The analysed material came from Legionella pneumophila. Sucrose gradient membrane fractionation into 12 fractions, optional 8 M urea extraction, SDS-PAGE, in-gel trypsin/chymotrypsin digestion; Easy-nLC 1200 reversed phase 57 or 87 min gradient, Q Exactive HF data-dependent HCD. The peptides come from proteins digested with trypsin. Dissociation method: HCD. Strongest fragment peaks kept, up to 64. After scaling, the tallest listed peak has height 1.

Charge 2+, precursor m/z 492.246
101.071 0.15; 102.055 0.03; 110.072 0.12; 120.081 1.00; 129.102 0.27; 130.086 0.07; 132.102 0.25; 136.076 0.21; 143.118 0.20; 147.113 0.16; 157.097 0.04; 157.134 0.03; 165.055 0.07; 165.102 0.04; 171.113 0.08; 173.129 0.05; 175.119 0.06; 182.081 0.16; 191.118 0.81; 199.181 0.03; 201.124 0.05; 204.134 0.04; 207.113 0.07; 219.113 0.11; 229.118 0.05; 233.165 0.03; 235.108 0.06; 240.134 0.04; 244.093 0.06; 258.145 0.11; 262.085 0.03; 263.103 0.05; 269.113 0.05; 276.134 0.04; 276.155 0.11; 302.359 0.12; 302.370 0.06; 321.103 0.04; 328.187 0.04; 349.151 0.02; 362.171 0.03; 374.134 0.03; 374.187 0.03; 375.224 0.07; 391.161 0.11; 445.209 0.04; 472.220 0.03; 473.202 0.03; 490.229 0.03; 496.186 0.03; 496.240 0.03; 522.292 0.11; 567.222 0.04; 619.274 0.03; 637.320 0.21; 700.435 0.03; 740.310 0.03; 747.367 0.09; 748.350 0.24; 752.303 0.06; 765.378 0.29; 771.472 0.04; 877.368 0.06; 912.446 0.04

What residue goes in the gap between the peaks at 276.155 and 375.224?
Difference 99.069, in line with valine (V) (residue mass 99.068).

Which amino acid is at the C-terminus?
K (lysine).

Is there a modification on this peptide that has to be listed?
No, none to report.

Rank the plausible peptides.
AFQDFVEK, 0.99

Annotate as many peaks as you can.
| m/z | ion |
|---|---|
| 120.08 | imm F |
| 191.12 | a2 |
| 765.38 | y6 |
| 129.10 | y1-H2O |
| 748.35 | y6-NH3 |
| 637.32 | y5 |
| 147.11 | y1 |
| 101.07 | imm Q |
| 522.29 | y4 |
| 276.16 | y2 |
| 258.15 | y2-H2O |
| 391.16 | int FQD |
| 219.11 | b2 |
| 747.37 | y6-H2O |
| 130.09 | y1-NH3 |
| 375.22 | y3 |
| 244.09 | int QD |
| 235.11 | int DF-CO |
| 263.10 | int DF |
| 229.12 | int VE |
| 201.12 | int VE-CO |
| 912.45 | y7 |
| 276.13 | int FQ |
| 102.06 | imm E |
| 374.19 | y6-H2O++ |
| 490.23 | int QDFV |
| 362.17 | int DFV |

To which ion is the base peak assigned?
m/z 120.081 is imm F: the immonium ion of phenylalanine.

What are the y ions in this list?
y1, y2, y3, y4, y5, y6 and y7.

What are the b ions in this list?
b2.

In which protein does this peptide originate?
Alpha/beta fold hydrolase (JBJ86_10835, A0AAN5T166), residues 218 to 225; the same sequence is also encoded elsewhere (other genes: 4).